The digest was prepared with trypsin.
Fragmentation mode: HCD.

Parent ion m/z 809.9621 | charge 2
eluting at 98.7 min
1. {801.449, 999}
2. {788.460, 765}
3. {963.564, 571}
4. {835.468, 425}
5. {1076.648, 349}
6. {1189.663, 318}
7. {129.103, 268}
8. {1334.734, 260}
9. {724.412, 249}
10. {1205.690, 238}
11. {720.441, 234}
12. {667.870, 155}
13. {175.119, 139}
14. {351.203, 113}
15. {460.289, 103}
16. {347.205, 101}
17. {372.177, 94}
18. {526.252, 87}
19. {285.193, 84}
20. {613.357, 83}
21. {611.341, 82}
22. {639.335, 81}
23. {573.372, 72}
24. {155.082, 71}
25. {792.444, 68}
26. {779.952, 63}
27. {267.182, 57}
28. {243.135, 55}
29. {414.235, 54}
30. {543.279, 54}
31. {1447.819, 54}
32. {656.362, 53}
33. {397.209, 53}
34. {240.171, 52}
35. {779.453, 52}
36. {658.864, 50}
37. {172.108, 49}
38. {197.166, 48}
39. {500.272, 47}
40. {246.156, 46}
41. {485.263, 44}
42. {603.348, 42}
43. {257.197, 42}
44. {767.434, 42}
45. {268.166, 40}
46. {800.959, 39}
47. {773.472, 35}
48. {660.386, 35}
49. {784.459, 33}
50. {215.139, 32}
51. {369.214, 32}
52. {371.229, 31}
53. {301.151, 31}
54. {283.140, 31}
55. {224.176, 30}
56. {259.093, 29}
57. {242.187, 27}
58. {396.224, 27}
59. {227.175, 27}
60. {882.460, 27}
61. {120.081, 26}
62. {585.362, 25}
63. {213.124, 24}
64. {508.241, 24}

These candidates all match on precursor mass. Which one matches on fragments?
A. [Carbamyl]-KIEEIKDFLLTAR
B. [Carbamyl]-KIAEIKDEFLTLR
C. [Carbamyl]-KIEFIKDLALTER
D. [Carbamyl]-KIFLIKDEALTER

Answer: A

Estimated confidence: 99%
Ions assigned:
p-NH3^2+	801.449
y_8	963.564
y_7	835.468
y_9	1076.648
y_11	1334.734
y_12^2+	724.412
y_10	1205.690
y_6	720.441
y_11^2+	667.870
y_1	175.119
y_4	460.289
y_3	347.205
IEE internal	372.177
b_4-NH3	526.252
b_2	285.193
b_5-NH3	639.335
y_5	573.372
b_2-H2O	267.182
IE internal	243.135
b_3	414.235
b_4	543.279
y_12	1447.819
b_5	656.362
b_3-NH3	397.209
y_11-H2O^2+	658.864
b_1	172.108
EEIK internal	500.272
y_2	246.156
IEEI internal	485.263
y_10^2+	603.348
a_2	257.197
b_6-NH3	767.434
b_2-NH3	268.166
p-H2O^2+	800.959
b_6	784.459
LT internal	215.139
EIK internal	371.229
EE internal	259.093
IK internal	242.187
b_3-H2O	396.224
LL internal	227.175
b_7-NH3	882.460
immonium F	120.081